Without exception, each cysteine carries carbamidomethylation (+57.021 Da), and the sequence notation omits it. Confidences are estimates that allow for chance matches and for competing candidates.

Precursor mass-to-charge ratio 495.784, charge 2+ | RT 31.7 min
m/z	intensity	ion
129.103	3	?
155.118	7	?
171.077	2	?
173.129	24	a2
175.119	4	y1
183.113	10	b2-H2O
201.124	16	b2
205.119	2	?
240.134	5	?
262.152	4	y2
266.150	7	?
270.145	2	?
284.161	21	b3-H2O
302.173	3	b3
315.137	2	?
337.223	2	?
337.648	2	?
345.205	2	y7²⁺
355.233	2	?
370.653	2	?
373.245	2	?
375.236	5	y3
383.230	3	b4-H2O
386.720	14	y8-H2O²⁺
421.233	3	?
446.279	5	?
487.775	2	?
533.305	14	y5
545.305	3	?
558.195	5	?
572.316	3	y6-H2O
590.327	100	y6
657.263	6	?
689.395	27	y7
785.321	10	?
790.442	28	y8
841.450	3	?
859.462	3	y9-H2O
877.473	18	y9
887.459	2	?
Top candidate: LSTVGSAISR
How sure: secure, 99%
Elemental formula: C41H75N13O15
Theoretical neutral mass: 989.5506 Da
Intensity explained: 79%
Bond coverage: 8 of 9
Protein: Tumor protein D54 (TPD52L2, O43399)
Residues: 144-153
Taxon: Homo sapiens

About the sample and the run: Sample species: Homo sapiens. The method of fragmentation was HCD.